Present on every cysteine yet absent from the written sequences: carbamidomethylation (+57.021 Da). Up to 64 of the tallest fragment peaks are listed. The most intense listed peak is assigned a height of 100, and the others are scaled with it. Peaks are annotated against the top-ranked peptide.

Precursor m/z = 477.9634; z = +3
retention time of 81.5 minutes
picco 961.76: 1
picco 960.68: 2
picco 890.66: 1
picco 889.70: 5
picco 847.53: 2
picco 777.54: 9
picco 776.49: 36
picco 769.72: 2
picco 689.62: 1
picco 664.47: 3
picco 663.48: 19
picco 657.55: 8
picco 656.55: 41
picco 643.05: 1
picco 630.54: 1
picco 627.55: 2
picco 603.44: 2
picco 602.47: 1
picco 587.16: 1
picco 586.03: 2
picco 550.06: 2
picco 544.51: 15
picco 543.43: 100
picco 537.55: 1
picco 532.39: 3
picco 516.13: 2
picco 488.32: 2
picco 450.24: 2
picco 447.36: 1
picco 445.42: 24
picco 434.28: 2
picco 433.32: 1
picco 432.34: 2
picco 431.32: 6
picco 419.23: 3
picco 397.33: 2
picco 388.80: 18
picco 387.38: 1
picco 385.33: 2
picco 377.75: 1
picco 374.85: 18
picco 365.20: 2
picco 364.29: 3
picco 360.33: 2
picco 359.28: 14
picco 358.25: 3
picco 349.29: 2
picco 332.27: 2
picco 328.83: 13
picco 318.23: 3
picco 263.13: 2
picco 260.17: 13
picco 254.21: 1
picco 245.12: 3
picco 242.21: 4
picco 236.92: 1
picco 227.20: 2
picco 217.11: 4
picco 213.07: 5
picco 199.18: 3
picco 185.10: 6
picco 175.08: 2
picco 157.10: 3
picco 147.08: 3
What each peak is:
  147.08 y(1)
  260.17 y(2)
  359.28 y(3)
  543.43 y(5)
  656.55 y(6)
  328.83 y(6)(2+)
  385.33 y(7)(2+)
  263.13 b(2)
  419.23 b(3)
  663.48 b(5)
  776.49 b(6)
  388.80 b(6)(2+)
  889.70 b(7)
  445.42 b(7)(2+)
  960.68 b(8)
  242.21 y(2)-H2O
  245.12 b(2)-H2O
  488.32 a(4)
  360.33 y(3) M+1
  544.51 y(5) M+1
  657.55 y(6) M+1
  664.47 b(5) M+1
  777.54 b(6) M+1
  890.66 b(7) M+1
  961.76 b(8) M+1
ID: FDRPFLIAIVLK (prob. 0.99)
Modified residues: none
Precursor error: +2.4 ppm
Matched intensity: 77%
Backbone bonds with an ion: 9 of 11
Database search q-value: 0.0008
Protein match: Serpin domain-containing protein (JEQ12_008022, A0A835ZPL0)
Taxon: Ovis aries
Observed mass: 1430.868 Da

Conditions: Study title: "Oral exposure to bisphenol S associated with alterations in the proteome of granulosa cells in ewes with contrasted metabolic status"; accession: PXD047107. The sample under study is from Ovis aries. The sample: strain: Ile-de-France; material: granulosa cells from preovulatory follicles; fraction: gel band 2. The peptides come from proteins digested with trypsin. What were the spectra measured on? LTQ Orbitrap Velos. Expect fragment mass errors of up to 0.5 m/z.